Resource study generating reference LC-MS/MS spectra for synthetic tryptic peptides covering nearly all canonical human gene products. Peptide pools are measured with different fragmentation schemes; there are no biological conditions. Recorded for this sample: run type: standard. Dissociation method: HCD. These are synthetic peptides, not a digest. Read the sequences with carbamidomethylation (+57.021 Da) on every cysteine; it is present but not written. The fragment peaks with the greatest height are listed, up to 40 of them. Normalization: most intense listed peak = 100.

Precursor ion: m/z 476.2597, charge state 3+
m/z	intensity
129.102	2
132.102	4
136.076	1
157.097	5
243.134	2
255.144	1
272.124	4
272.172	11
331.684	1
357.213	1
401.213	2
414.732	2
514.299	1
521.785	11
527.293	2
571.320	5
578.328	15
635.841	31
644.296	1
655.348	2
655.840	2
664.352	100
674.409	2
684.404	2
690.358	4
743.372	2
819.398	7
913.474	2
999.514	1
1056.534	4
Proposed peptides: {"VGDISRDLGLEPR": "99%"}
PTMs: none | Formula: C60H103N19O21 | Monoisotopic mass: 1425.7576 Da | Backbone bonds with an ion: 9 of 12 | Order not fixed by the main ion series: S5-D7, P12-R13
What each peak is:
664.352,y12^2+
635.841,y11^2+
578.328,y10^2+
521.785,y9^2+
272.172,y2
157.097,b2
571.320,y5
272.124,b3
655.348,y12-H2O^2+
129.102,a2
243.134,internal-LE
743.372,b7
401.213,y3
655.840,y12-NH3^2+
913.474,b9
684.404,y6
514.299,y4
255.144,y2-NH3